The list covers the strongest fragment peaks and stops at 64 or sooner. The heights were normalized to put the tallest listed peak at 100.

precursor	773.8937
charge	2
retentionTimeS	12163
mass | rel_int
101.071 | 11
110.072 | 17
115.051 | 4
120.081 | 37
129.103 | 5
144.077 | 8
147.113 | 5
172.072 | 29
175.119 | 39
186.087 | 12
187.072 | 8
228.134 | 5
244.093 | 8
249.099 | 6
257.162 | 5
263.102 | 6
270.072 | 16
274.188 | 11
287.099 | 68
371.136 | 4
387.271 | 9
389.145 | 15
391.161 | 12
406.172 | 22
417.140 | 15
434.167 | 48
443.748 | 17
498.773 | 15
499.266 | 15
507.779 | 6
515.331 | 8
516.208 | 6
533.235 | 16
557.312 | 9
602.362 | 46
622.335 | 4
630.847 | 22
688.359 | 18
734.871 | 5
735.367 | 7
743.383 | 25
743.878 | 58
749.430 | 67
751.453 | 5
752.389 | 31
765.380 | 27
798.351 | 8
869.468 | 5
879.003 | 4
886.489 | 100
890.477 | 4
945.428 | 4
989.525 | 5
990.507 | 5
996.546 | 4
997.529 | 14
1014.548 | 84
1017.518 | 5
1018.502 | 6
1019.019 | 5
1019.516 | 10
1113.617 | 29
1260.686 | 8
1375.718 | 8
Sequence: (+43.01)-QDFVQHFSQIVR - 0.99
Chemical formula: C69H103N21O20
Share of listed intensity explained: 78%
Bonds covered: 11 of 11
Taxon: Homo sapiens
Stretches of unproven order: none
Ion assignments: y1 +R = 175.119, y2 +V = 274.188, y3 +I = 387.271, y4 +Q = 515.331, y5 +S = 602.362, y6 +F = 749.430, y7 +H = 886.489, y7 2+ = 443.748, y8 +Q = 1014.548, y8 2+ = 507.779, y9 +V = 1113.617, y9 2+ = 557.312, y10 +F = 1260.686, y10 2+ = 630.847, y11 +D = 1375.718, y11 2+ = 688.359, b1 +(+43.01)-Q = 172.072, b2 +D = 287.099, b3 +F = 434.167, b4 +V = 533.235, b6 +QH = 798.351, b7 +F = 945.428, y2-NH3 = 257.162, y7-NH3 = 869.468, y8-H2O = 996.546, y8-NH3 = 997.529, y8-H2O 2+ = 498.773, y8-NH3 2+ = 499.266, y10-NH3 2+ = 622.335, b2-NH3 = 270.072, b3-NH3 = 417.140, b4-NH3 = 516.208, a1 = 144.077, a3 = 406.172, prec-NH3 2+ = 765.380, int VQ = 228.134, int DF = 263.102, immonium Q = 101.071, immonium H = 110.072, immonium F = 120.081

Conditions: Source species: Homo sapiens. Sample conditions: material: cell line; strain: SNU119. Cleaved with trypsin. Ions fragmented via HCD.